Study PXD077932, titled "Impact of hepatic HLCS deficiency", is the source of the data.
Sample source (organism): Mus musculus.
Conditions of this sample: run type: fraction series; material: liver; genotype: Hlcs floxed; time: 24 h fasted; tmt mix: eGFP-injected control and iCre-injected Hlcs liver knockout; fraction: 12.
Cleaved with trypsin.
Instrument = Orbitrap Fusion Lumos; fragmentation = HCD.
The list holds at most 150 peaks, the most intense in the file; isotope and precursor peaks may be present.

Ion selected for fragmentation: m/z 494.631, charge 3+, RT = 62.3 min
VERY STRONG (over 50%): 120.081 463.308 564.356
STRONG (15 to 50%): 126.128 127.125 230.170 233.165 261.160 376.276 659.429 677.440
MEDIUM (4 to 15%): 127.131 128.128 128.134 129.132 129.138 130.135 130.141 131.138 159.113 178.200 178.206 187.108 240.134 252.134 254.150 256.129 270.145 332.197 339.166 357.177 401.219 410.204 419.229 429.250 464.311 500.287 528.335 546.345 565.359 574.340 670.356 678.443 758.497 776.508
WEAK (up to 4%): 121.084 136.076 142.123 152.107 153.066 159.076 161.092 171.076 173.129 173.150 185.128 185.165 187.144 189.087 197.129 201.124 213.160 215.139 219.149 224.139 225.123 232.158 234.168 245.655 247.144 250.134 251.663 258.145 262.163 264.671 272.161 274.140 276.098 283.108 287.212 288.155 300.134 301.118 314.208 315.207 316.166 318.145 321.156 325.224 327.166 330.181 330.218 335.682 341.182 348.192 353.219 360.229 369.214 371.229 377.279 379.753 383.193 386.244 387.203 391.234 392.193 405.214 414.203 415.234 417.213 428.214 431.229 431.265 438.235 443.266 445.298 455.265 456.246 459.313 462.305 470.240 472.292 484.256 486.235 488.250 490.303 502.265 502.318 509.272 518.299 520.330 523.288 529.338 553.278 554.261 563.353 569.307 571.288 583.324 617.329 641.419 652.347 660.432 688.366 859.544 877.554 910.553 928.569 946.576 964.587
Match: FLASVSTVLTSK[+229.1629] [0.50] or FIASVSTVLTSK[+229.1629] [0.50]
The I/L forms fit the peaks equally well.
Measured neutral mass: 1480.871 Da
Fragment annotation for the leading candidate:
m/z 120.08: F immonium
m/z 121.08: F immonium iso1
m/z 126.13: reporter
m/z 127.13: reporter
m/z 127.13: reporter
m/z 128.13: reporter
m/z 128.13: reporter
m/z 129.13: reporter
m/z 129.14: reporter
m/z 130.14: reporter
m/z 130.14: reporter
m/z 131.14: reporter
m/z 159.08: int(AS)
m/z 159.11: int(SV-CO)
m/z 161.09: int(ST-CO)
m/z 171.08: int(ST-H2O)
m/z 173.13: int(TV-CO)
m/z 185.13: int(LA)
m/z 185.17: int(VL-CO)
m/z 187.11: int(SV)
m/z 187.14: int(LT-CO)
m/z 189.09: int(ST)
m/z 197.13: int(LT-H2O)
m/z 201.12: int(TV)
m/z 213.16: int(VL)
m/z 215.14: int(LT)
m/z 230.17: cleaved tag
m/z 232.16: y2^2+
m/z 233.17: a2
m/z 234.17: a2 iso1
m/z 240.13: int(ASV-H2O)
m/z 254.15: int(LAS-H2O)
m/z 256.13: int(SVS-H2O)
m/z 258.15: int(ASV)
m/z 261.16: b2
m/z 262.16: b2 iso1
m/z 270.15: int(VST-H2O)
m/z 272.16: int(LAS)
m/z 274.14: int(SVS)
m/z 288.16: int(VST)
m/z 314.21: int(TVL)
m/z 330.22: y4-H2O^2+
m/z 332.20: b3
m/z 371.23: int(LASV)
m/z 376.28: y1
m/z 377.28: y1 iso1
m/z 379.75: y5-H2O^2+
m/z 391.23: a4
m/z 401.22: b4-H2O
m/z 419.23: b4
m/z 445.30: y2-H2O
m/z 463.31: y2
m/z 464.31: y2 iso1
m/z 490.30: a5
m/z 500.29: b5-H2O
m/z 518.30: b5
m/z 546.35: y3-H2O
m/z 564.36: y3
m/z 565.36: y3 iso1
m/z 659.43: y4-H2O
m/z 660.43: y4-H2O iso1
m/z 677.44: y4
m/z 678.44: y4 iso1
m/z 688.37: b7-H2O
m/z 758.50: y5-H2O
m/z 776.51: y5
m/z 859.54: y6-H2O
m/z 877.55: y6
m/z 946.58: y7-H2O
m/z 964.59: y7